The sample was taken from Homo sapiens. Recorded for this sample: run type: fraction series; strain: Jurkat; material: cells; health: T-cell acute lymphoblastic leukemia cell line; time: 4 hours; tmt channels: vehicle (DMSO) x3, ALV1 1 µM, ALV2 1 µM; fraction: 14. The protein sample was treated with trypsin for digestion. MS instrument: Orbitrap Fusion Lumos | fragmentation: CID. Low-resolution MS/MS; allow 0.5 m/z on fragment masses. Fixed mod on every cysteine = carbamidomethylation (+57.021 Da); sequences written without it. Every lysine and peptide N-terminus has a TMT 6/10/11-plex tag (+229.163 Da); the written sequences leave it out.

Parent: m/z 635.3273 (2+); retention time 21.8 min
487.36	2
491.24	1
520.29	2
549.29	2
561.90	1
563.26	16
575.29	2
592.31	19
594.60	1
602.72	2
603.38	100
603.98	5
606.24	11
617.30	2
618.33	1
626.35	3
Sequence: QEQLM[+15.9949]GYR, 60%
Neutral mass: 1268.640 Da
Marked peaks: 626.35: precursor-18^2